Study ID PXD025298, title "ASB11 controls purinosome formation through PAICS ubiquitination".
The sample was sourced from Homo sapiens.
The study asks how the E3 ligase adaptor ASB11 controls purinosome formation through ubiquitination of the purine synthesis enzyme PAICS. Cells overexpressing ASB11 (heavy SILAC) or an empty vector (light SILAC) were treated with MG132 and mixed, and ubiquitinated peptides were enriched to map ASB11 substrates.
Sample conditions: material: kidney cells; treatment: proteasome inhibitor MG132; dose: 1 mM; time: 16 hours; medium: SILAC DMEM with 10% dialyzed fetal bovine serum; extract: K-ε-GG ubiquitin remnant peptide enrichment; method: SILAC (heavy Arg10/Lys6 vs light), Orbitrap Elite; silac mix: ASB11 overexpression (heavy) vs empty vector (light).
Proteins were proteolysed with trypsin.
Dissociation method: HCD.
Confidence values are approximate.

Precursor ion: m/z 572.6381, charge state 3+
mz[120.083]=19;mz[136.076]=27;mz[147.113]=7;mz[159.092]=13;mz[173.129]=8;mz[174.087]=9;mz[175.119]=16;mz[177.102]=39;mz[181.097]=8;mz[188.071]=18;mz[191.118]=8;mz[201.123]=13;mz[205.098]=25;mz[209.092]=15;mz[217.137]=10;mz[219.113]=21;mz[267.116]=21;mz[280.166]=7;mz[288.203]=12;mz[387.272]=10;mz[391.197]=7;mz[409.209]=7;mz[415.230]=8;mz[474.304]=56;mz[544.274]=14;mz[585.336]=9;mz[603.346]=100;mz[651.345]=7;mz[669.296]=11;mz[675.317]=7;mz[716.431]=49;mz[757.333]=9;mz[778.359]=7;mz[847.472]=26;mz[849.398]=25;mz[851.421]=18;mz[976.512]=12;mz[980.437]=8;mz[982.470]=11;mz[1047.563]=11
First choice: EPVTK[+114.0429]AEMLESVLR
Reliability: almost certain, 99%
Elemental formula: C73H126N20O25S
Share of listed intensity explained: 55%
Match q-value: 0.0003
Taxon: Homo sapiens
Peak annotations: 173.129 -> int(VT-CO), 175.119 -> y(1), 201.123 -> int(VT), 209.092 -> b(2)-H2O, 288.203 -> y(2), 387.272 -> y(3), 409.209 -> b(4)-H2O, 415.230 -> y(7)-H2O^2, 474.304 -> y(4), 544.274 -> int(TK[+114.0429]AE), 585.336 -> y(5)-H2O, 603.346 -> y(5), 651.345 -> b(5)-H2O, 716.431 -> y(6), 847.472 -> y(7), 851.421 -> b(7)-H2O, 976.512 -> y(8), 982.470 -> b(8)-H2O